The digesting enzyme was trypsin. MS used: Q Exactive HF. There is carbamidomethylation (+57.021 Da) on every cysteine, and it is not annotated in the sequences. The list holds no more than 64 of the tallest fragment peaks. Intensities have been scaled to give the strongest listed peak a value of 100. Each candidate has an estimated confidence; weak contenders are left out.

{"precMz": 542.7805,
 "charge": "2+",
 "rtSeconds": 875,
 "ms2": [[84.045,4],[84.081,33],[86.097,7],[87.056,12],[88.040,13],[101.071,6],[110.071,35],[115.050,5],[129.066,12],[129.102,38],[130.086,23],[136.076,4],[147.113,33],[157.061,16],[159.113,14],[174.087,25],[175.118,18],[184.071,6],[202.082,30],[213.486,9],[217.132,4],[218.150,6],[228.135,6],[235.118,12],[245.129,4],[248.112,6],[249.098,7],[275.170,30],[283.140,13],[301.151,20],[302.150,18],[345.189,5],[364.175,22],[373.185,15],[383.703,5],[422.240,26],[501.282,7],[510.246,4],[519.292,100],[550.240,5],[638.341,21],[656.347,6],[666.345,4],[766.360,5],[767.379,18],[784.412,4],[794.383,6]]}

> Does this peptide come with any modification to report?
The answer is no.

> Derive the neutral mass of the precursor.
1083.546 Da; that is (m/z − 1.00728) times 2.

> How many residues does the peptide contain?
10 residues long.

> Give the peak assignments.
147.11: y1
218.15: y2
275.17: y3
422.24: y4
519.29: y5
656.35: y6
784.41: y7
202.08: b2
301.15: b3
129.10: y1-H2O
130.09: y1-NH3
767.38: y7-NH3
184.07: b2-H2O
283.14: b3-H2O
87.06: a1
174.09: a2
129.07: internal-GA
217.13: internal-PF-CO
228.14: internal-VQ
235.12: internal-HP
245.13: internal-PF
302.15: internal-PFG
373.19: internal-PFGA
510.25: internal-QHPF
84.05: immonium Q-NH3
84.08: immonium K-NH3
101.07: immonium Q
110.07: immonium H

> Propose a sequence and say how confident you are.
{"NSVQHPFGAK": "near certain"}

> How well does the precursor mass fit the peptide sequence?
The calculated value is m/z 542.7803, and the resulting error is +0.3 ppm.